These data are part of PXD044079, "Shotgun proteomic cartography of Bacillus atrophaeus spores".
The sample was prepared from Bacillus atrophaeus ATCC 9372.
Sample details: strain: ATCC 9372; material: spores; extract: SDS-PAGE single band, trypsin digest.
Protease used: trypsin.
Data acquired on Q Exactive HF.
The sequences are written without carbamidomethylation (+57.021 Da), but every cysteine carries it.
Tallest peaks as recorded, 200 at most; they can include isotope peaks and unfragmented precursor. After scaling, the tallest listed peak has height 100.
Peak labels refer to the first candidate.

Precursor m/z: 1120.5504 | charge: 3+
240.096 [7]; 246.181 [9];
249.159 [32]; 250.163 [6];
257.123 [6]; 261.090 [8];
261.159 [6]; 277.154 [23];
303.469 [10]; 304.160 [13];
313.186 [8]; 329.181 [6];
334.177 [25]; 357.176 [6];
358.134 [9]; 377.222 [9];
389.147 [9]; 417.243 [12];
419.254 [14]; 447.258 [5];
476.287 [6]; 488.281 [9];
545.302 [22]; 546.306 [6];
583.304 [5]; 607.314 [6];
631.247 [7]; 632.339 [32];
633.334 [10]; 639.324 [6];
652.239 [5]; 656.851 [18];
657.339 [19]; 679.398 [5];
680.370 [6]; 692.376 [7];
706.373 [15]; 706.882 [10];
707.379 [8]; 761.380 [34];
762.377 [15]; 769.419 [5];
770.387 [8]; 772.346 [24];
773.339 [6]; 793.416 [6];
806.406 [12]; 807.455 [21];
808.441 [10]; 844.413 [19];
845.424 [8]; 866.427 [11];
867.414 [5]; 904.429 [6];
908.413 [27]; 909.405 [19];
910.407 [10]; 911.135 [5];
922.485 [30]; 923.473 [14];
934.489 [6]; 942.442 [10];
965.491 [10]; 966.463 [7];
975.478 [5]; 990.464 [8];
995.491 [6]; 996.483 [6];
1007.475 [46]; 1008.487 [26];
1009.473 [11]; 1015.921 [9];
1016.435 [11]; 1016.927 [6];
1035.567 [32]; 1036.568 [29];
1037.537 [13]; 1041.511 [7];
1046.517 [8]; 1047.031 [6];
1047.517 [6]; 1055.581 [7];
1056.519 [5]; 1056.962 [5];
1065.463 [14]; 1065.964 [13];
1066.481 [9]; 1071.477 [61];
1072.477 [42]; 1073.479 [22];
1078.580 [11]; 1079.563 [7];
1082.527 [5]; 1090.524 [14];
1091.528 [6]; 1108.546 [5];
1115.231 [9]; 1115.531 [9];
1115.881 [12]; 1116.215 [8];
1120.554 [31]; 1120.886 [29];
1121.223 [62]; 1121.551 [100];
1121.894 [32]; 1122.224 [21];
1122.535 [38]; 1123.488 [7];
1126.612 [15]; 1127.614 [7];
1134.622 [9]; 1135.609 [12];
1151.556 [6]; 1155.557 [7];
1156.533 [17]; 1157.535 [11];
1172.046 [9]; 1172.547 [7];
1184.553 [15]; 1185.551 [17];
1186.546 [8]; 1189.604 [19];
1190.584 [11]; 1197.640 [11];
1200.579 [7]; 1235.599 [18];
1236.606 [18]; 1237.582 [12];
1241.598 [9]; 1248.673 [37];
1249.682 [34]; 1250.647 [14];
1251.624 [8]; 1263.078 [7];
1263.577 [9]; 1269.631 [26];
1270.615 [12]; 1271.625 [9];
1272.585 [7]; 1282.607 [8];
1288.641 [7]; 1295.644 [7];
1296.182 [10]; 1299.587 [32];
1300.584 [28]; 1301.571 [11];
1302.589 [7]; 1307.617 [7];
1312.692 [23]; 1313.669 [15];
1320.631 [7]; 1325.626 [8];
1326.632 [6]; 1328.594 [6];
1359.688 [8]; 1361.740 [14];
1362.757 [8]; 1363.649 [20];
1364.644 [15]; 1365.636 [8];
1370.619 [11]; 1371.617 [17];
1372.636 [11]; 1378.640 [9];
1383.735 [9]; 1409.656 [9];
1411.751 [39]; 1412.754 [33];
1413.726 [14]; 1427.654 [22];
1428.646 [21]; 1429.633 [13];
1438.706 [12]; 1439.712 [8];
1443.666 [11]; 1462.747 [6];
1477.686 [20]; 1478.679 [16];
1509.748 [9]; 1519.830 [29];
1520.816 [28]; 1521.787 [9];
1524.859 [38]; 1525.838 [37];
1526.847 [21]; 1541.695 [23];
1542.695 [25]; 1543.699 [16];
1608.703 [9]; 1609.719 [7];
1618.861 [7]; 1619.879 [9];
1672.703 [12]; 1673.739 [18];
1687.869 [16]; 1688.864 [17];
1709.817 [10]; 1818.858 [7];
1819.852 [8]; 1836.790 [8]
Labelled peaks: 304.160 = y2 +ER | 417.243 = y3 +L | 488.281 = y4 +A | 545.302 = y5 +G | 632.339 = y6 +S | 761.380 = y7 +E | 908.413 = y8 +M(+15.99) | 1071.477 = y9 +Y | 1184.553 = y10 +I | 1299.587 = y11 +D | 1370.619 = y12 +A | 1427.654 = y13 +G | 1541.695 = y14 +N | 1672.703 = y15 +M | 277.154 = b2 +YL | 334.177 = b3 +G | 447.258 = b4 +L | 706.373 = b7 +TAS | 1055.581 = b10 +VIH | 1126.612 = b11 +A | 1197.640 = b12 +A | 1312.692 = b13 +D | 656.851 = b13^2 | 1411.751 = b14 +V | 1524.859 = b15 +L | 1687.869 = b16 +Y | 995.491 = b19^2 +MNG | 844.413 = y8-64 | 1007.475 = y9-64 | 1120.554 = y10-64 | 1363.649 = y13-64 | 1409.656 = y13-18 | 1477.686 = y14-64 | 249.159 = a2 | 329.181 = internal SGAL | 357.176 = internal AADV | 358.134 = internal NGAD | 250.163 = a2 M+1 | 546.306 = y5 M+1 | 707.379 = b7 M+1 | 1008.487 = y9-64 M+1 | 1072.477 = y9 M+1 | 1073.479 = y9 M+2 | 1127.614 = b11 M+1 | 1185.551 = y10 M+1 | 1186.546 = y10 M+2 | 1300.584 = y11 M+1 | 1364.644 = y13-64 M+1 | 1371.617 = y12 M+1 | 1412.754 = b14 M+1 | 1428.646 = y13 M+1 | 1478.679 = y14-64 M+1 | 1542.695 = y14 M+1 | 1543.699 = y14 M+2 | 1688.864 = b16 M+1
Assignment: YLGLTASVIHAADVLYMNGADIYM(+15.99)ESGALER (99%)
PTMs: oxidation on M24
Calculated monoisotopic mass: 3358.6214 Da
Precursor error: +2.4 ppm
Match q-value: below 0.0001
Organism: Bacillus atrophaeus
Residues the ladder does not order: Y1-L2, T5-S7, V8-H10, E30-R31